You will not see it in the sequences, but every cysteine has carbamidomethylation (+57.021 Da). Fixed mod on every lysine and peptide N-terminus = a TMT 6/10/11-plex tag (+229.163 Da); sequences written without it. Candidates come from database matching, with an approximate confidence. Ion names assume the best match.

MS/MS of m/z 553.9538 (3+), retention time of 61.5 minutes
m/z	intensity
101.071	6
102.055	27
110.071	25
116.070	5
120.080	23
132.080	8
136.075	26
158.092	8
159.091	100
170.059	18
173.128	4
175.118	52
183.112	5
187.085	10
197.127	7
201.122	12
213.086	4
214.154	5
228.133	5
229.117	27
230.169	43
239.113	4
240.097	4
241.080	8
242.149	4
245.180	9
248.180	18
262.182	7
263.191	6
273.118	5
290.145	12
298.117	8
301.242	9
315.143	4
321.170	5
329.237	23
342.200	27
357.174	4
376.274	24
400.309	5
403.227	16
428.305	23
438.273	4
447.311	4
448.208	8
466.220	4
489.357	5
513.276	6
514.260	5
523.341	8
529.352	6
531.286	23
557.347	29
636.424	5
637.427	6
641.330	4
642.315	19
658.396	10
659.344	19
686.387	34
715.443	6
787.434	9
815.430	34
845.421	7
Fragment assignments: 159.091 = imm(W), 175.118 = y1, 230.169 = cleaved tag, 815.430 = b5, 686.387 = b4, 557.347 = b3, 229.117 = int(VE), 102.055 = imm(E), 329.237 = b1, 428.305 = b2, 531.286 = y4, 659.344 = y5, 642.315 = y5-NH3, 403.227 = y3, 201.122 = int(VE-CO), 290.145 = y2, 658.396 = a4, 787.434 = a5, 301.242 = a1, 158.092 = y1-NH3, 845.421 = y6, 101.071 = imm(Q), 513.276 = y4-H2O, 529.352 = a3, 273.118 = y2-NH3, 400.309 = a2, 321.170 = y5-H2O²⁺, 514.260 = y4-NH3, 214.154 = int(QI-CO), 242.149 = int(QI), 641.330 = y5-H2O, 357.174 = int(QID), 315.143 = int(WQ)
Interpretation: VVEEEWQQIDR
Chance of being right: 99%
Competing matches: nothing close
Modified residues: only the fixed ones | Intensity explained: 66% | Bond coverage: 10 of 10 | Neutral mass: 1658.840 Da | Order taken from the database: none

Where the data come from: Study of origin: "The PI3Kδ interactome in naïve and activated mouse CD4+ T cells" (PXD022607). Sample: Mus musculus. Conditions of this sample: material: CD4+ T cell blasts; extract: streptavidin affinity purification; mixed: p110δ-AviTag vs control pull-down, unstimulated vs TCR-stimulated. Enzyme: trypsin. Spectra from Q Exactive Plus, fragmentation method HCD.